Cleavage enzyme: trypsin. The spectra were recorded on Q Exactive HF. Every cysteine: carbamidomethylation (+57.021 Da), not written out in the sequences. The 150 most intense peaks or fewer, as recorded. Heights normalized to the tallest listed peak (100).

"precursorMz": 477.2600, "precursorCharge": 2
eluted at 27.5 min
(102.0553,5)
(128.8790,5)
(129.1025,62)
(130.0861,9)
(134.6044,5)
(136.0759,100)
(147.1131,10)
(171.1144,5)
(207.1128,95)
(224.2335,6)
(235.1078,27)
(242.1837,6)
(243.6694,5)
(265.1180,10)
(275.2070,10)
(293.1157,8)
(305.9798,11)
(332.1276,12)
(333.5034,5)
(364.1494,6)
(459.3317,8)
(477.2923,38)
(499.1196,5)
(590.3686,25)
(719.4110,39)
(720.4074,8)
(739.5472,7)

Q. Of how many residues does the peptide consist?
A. 8 residues.

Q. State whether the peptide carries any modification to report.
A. Modifications to report: none.

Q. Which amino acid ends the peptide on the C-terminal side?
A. Lysine [K].

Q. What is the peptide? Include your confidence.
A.
- AYEMALKK (99%)

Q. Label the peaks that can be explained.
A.
m/z 102.06: imm. E
m/z 129.10: y1-H2O
m/z 130.09: y1-NH3
m/z 136.08: imm. Y
m/z 147.11: y1
m/z 207.11: a2
m/z 235.11: b2
m/z 242.18: LK internal
m/z 275.21: y2
m/z 332.13: EMA internal
m/z 364.15: b3
m/z 459.33: y4
m/z 590.37: y5
m/z 719.41: y6

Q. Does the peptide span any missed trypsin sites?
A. Uncut after K7; total 1.

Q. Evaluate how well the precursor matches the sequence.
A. With a calculated m/z of 477.2599, the error comes to +0.3 ppm.

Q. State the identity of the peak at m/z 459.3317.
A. m/z 459.3317 = y4; the last 4 residues (ALKK), charge 1+.

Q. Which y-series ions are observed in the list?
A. y1, y2, y4, y5 and y6.